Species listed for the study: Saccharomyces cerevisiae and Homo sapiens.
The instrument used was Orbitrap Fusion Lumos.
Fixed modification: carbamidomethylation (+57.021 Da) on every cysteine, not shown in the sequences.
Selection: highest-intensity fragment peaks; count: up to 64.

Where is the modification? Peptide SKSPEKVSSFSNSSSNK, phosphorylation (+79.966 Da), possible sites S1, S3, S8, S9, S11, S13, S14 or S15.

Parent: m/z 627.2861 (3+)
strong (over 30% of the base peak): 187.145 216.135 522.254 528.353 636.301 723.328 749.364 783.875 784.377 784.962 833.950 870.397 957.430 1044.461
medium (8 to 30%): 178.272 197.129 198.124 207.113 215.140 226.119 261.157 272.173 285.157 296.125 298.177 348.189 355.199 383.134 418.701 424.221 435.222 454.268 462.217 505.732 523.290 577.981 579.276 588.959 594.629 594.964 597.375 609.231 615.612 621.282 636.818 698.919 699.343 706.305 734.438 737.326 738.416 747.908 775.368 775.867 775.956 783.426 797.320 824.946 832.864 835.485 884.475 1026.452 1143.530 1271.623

The site is S3, that is, SKS(ph)PEKVSSFSNSSSNK. Supporting ion data: b_2 at 216.135 and y_15^2 at 832.864. Fit: S3, not S1. y_14^2 at 749.364, y_10 at 1044.461 and y_11 at 1143.530 can be explained by S3 but not by S8. y_14^2 at 749.364, y_9 at 957.430 and y_10 at 1044.461: consistent with S3, not with S9.

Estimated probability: 99%
Fragment assignments:
y_2: 261.157
y_3: 348.189
y_4: 435.222
y_5: 522.254
y_6: 636.301
y_7: 723.328
y_8: 870.397
y_9: 957.430
y_10: 1044.461
y_11: 1143.530
y_12: 1271.623
y_14^2: 749.364
y_15^2: 832.864
b_2: 216.135
b_3: 383.134
b_5: 609.231
b_6: 737.326
b_7^2: 418.701
b_8^2: 462.217
b_9^2: 505.732
y_7-NH3: 706.305
y_10-H2O: 1026.452
y_15-H3PO4^2: 783.875
b_2-H2O: 198.124
b_3-H3PO4: 285.157
b_7-H3PO4: 738.416
precursor-H3PO4^3: 594.629
precursor-H2O^3: 621.282
int PEK: 355.199
int PEKV: 454.268
precursor-H3PO4^3 M+1: 594.964
y_15-H3PO4^2 M+1: 784.377